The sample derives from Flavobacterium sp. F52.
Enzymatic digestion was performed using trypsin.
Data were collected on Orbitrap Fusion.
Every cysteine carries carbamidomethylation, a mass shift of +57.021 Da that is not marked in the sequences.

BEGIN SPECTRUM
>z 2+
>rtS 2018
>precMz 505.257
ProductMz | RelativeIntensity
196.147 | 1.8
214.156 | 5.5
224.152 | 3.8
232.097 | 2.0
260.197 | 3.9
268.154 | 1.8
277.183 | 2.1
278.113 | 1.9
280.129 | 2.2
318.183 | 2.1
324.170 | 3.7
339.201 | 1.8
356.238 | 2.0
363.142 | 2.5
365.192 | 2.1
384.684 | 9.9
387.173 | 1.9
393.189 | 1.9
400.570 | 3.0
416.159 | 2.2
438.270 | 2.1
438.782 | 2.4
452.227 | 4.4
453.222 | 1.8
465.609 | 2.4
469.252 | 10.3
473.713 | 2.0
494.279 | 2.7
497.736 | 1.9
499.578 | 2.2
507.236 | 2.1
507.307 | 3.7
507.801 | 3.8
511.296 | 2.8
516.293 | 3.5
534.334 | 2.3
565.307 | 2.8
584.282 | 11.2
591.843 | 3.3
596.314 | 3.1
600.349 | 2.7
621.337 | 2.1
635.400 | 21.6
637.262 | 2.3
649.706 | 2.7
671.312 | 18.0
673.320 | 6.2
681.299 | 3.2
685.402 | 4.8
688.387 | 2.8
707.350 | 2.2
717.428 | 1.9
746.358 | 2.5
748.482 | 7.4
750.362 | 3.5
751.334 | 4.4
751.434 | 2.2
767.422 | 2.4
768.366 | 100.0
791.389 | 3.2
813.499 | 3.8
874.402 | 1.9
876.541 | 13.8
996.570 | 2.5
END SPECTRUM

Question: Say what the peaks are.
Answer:
m/z 214.156: a2
m/z 339.201: b3
m/z 384.684: y6++
m/z 452.227: y3-NH3
m/z 469.252: y3
m/z 584.282: y4
m/z 671.312: y5
m/z 750.362: y6-H2O
m/z 751.334: y6-NH3
m/z 768.366: y6

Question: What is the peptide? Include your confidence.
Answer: QIPSDFFR
Reliability: high

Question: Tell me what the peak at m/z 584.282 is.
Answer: At m/z 584.282 the ion is y4, which denotes the last 4 residues (DFFR), charge 1+.

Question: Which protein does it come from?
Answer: Transcription termination/antitermination protein NusA (nusA, A0A444VV84, Flavobacterium anhuiense), residues 170 to 177; it is shared, with other genes numbering 1.

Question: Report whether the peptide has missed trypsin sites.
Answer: No, none.

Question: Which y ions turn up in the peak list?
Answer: y3, y4, y5 and y6.